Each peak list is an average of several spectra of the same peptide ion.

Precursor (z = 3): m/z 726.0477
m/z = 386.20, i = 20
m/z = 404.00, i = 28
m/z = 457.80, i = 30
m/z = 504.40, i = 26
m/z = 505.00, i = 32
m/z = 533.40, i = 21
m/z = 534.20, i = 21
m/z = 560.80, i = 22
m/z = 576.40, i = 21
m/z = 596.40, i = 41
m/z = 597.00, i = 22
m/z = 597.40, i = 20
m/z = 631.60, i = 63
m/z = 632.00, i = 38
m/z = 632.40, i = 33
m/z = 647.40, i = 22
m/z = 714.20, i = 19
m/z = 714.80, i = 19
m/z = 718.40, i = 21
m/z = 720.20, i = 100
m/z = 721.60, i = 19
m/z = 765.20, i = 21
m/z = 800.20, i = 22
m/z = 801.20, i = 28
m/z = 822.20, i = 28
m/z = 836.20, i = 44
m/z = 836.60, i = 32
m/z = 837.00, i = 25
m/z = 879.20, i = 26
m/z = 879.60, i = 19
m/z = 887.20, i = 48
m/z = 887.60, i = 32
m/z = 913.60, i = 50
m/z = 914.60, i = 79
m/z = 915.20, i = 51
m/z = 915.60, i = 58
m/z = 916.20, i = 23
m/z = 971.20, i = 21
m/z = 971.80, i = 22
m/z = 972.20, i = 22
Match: AYLADPTAFAVAAPVAAATEQK
Estimated confidence: 99%
Molecular formula: C99H154N24O31
Bond coverage: 12 of 21
Source protein: Large ribosomal subunit protein uL10 (rplp0, Q9PV90)
Residues the ladder does not order: A1-Y2, P6-V11, P14-V15, E20-K22
Fragment assignments: 720.20 precursor-H2O+++; 914.60 y9+; 915.20 y19++; 887.20 b19++; 836.20 b18++; 596.40 b12++; 632.00 b13++; 505.00 y4+; 457.80 y9++; 822.20 y17++; 404.00 y3+; 801.20 b17++; 560.80 b11++; 971.80 y20++; 647.40 y6+; 576.40 y5+; 718.40 y7+; 386.20 y3-H2O+; 879.60 y18++

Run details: Sample: Danio rerio. For these spectra the fragmentation method was CID. MS2 resolution: low (0.5 m/z tolerance).